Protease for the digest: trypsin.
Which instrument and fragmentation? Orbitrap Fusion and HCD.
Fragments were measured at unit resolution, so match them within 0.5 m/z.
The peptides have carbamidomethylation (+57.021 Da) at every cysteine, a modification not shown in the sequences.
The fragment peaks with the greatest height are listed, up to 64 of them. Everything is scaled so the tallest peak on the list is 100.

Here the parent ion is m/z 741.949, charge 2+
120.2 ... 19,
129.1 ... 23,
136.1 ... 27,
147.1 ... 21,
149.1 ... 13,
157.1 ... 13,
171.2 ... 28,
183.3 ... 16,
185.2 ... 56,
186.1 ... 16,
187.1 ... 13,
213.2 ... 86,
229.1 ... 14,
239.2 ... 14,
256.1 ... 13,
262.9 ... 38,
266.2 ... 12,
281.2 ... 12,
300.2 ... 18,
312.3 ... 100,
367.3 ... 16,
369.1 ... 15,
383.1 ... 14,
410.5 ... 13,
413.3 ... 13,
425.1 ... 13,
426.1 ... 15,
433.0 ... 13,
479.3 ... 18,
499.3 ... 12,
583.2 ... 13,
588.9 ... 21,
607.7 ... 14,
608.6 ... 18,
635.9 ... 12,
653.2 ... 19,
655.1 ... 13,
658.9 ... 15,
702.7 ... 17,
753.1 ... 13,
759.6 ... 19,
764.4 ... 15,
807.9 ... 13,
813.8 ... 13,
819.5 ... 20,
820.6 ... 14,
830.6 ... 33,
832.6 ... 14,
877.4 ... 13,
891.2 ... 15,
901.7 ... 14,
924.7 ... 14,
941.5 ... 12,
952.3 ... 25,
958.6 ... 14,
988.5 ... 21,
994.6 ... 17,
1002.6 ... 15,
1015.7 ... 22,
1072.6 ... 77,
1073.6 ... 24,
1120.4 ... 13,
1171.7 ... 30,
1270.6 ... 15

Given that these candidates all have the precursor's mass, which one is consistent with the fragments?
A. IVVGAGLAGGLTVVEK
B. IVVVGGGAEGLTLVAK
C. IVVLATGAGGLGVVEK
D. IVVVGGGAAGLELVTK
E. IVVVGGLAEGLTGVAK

D: IVVVGGGAAGLELVTK. Series b and y, matched ions: 7 for A, 13 for B, 8 for C, 15 for D and 10 for E.

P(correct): 99%
Matched peaks:
129.1,y1-H2O
147.1,y1
185.2,a2
213.2,b2
312.3,b3
635.9,y14++
702.7,y6
759.6,y7
830.6,y8
901.7,y9
958.6,y10
1015.7,y11
1072.6,y12
1073.6,y12 iso1
1171.7,y13
1270.6,y14